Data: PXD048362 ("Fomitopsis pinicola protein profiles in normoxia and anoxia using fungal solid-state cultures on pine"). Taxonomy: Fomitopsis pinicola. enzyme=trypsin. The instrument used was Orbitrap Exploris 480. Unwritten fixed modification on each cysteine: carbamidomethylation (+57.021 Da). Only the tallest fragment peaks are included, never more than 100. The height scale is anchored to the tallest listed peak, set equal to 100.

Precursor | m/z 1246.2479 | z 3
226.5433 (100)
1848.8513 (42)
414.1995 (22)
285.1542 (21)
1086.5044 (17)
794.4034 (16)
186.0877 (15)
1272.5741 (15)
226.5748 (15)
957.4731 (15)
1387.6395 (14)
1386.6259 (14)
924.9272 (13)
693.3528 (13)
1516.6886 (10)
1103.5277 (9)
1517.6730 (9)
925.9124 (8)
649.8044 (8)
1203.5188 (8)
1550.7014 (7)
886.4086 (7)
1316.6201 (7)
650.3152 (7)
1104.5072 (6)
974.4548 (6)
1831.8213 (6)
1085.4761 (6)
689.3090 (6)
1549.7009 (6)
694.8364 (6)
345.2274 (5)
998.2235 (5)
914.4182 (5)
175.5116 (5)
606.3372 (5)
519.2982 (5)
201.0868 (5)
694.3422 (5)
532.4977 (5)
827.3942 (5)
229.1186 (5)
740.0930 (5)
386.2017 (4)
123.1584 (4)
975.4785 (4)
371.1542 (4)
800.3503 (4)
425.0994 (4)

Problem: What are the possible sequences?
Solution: ANVEPTSGASGMTLAEITSAPTTYNWEYTSSSSGLR
Certainty: very strong, 99%

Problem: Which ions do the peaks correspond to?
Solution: 345.2274 -> y(3) | 519.2982 -> y(5) | 693.3528 -> y(7) | 794.4034 -> y(8) | 957.4731 -> y(9) | 1086.5044 -> y(10) | 1272.5741 -> y(11) | 1386.6259 -> y(12) | 1549.7009 -> y(13) | 1848.8513 -> y(16) | 924.9272 -> y(16)++ | 186.0877 -> b(2) | 285.1542 -> b(3) | 414.1995 -> b(4) | 827.3942 -> b(9) | 914.4182 -> b(10) | 1203.5188 -> b(13) | 1316.6201 -> b(14) | 1387.6395 -> b(15) | 1516.6886 -> b(16) | 1831.8213 -> y(16)-NH3 | 1085.4761 -> b(12)-NH3 | 386.2017 -> a(4) | 201.0868 -> int AE | 229.1186 -> int VE | 1550.7014 -> y(13) 13C

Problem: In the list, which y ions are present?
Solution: y3, y5, y7, y8, y9, y10, y11, y12, y13 and y16.

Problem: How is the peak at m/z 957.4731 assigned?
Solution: That peak, m/z 957.4731, is y(9): the last 9 residues (YTSSSSGLR), charge 1+.

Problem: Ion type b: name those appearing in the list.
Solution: b2, b3, b4, b9, b10, b13, b14, b15 and b16.